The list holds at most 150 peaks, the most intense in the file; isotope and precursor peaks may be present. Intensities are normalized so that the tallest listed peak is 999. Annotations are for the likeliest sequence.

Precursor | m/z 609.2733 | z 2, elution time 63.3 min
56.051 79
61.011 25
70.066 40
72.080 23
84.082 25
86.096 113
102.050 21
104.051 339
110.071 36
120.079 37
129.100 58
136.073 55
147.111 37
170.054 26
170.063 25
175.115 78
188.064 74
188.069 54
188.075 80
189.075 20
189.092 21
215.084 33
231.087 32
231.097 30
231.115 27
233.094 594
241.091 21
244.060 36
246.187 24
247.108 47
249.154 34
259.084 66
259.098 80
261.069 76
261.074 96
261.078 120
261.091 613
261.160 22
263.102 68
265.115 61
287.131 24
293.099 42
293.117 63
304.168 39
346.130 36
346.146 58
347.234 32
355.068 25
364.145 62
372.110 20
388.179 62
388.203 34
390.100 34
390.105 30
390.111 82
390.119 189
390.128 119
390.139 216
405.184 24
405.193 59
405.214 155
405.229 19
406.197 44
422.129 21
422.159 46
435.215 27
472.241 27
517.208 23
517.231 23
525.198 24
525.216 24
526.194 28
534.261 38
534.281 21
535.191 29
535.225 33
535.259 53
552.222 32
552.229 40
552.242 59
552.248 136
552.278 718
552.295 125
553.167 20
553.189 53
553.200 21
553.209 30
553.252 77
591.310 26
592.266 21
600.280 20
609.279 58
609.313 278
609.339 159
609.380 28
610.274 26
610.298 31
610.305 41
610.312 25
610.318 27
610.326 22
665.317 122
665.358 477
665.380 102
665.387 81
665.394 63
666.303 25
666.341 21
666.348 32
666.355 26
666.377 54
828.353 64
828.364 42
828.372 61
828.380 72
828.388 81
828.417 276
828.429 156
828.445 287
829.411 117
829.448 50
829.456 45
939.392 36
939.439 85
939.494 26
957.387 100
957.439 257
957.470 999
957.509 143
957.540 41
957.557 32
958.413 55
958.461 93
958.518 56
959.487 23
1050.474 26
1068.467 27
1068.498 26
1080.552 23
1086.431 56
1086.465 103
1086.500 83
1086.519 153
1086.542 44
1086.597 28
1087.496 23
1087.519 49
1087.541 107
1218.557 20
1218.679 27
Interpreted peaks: {"175.115": "y1", "304.168": "y2", "405.214": "y3", "552.278": "y4", "665.358": "y5", "828.429": "y6", "957.470": "y7", "1086.519": "y8", "261.091": "b2", "390.128": "b3", "553.189": "b4", "666.303": "b5", "287.131": "y2-17", "388.179": "y3-17", "534.261": "y4-18", "535.259": "y4-17", "939.439": "y7-18", "1068.498": "y8-18", "372.110": "b3-18", "535.191": "b4-18", "233.094": "a2", "525.198": "a4", "600.280": "prec-18^2", "609.279": "prec^2", "231.097": "internal TE", "259.098": "internal EE", "261.160": "internal IF", "265.115": "internal EY-28", "293.117": "internal EY", "406.197": "internal EYI", "422.159": "internal EEY", "86.096": "immonium L/I", "104.051": "immonium M", "120.079": "immonium F", "136.073": "immonium Y"}
Best candidate: MEEYIFTER
Probability correct: 0.99
Molecular formula: C54H80N12O18S
Calculated monoisotopic mass: 1216.5434 Da
Explained intensity: 45%
Bond coverage: 8 of 8
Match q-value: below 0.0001
Protein: Small ribosomal subunit protein uS2 (rpsB, A5VJC5)
Location: 27-35
Species: Limosilactobacillus reuteri

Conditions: The study characterizes membrane vesicles shed by Lactobacillus species and compares the protein content of purified vesicles with that of the producing cell pellets. Vesicles and pellets were harvested at 60 h from anaerobic MRS cultures in biological triplicate and analysed by shotgun proteomics. enzyme=trypsin. Measured on TripleTOF 5600.